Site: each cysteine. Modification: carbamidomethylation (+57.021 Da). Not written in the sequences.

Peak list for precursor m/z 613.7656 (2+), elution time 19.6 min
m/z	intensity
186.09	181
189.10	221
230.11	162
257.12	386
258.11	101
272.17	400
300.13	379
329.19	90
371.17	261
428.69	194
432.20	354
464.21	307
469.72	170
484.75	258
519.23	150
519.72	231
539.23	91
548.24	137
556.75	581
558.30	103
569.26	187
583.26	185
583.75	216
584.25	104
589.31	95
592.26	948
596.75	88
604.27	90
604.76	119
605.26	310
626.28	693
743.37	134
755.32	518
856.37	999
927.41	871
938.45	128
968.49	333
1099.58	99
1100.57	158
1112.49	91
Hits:
* [Carbamyl]-AGQATEGHCPR (0.99)
Modified residues: carbamylation on the N-terminus | Theoretical neutral mass: 1225.5258 Da | Bonds covered: 8 of 10 | Source protein: Selenocysteine-specific elongation factor (EEFSEC, P57772) | Position in protein: 398-408 | Species: Homo sapiens | Neutral mass: 1225.517 Da | Residues whose order the peaks leave open: G2-Q3, P10-R11
Assigned peaks: 272.17 y2 | 432.20 y3 | 569.26 y4 | 626.28 y5 | 755.32 y6 | 856.37 y7 | 428.69 y7++ | 927.41 y8 | 464.21 y8++ | 1112.49 y10 | 556.75 y10++ | 300.13 b3 | 371.17 b4 | 519.23 y9-H2O++ | 519.72 y9-NH3++ | 548.24 y10-NH3++ | 604.76 precursor-H2O++ | 605.26 precursor-NH3++ | 186.09 int. GQ | 257.12 int. GQA

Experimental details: Species: Homo sapiens. Experimental condition: strain: BT-474; material: cultured breast cancer cells; extract: full proteome, hydrophilic strong anion exchange fractionation; fraction: 4. Digestion protease: trypsin. The method of fragmentation was HCD.